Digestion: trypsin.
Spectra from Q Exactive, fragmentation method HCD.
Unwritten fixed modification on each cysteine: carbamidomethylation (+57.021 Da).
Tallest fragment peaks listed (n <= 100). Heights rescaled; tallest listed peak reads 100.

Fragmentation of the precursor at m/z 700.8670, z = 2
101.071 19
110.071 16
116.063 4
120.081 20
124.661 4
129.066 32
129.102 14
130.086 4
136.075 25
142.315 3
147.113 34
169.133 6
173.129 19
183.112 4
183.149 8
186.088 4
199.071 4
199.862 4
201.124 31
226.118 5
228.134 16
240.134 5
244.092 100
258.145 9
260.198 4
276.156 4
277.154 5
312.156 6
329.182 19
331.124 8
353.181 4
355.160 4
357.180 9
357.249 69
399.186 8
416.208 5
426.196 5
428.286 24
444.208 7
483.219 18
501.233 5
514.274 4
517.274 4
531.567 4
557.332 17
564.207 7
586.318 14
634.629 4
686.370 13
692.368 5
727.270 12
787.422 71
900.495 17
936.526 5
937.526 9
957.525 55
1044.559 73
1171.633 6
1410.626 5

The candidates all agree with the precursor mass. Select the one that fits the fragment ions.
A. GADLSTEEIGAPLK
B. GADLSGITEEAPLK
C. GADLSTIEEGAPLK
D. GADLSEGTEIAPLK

B = GADLSGITEEAPLK. Matched b and y ions per candidate: 10 for A, 15 for B, 10 for C and 10 for D.

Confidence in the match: 0.99
Fragment ions:
y1 +K	147.113
y2 +L	260.198
y3 +P	357.249
y4 +A	428.286
y5 +E	557.332
y6 +E	686.370
y7 +T	787.422
y8 +I	900.495
y9 +G	957.525
y10 +S	1044.559
b2 +GA	129.066
b3 +D	244.092
b4 +L	357.180
b5 +S	444.208
b6 +G	501.233
y1-H2O	129.102
y1-NH3	130.086
y10-NH3++	514.274
b5-H2O	426.196
b6-H2O	483.219
a2	101.071
a4	329.182
internal LS-CO	173.129
internal LS-H2O	183.112
internal LS	201.124
internal LSG-H2O	240.134
internal LSG	258.145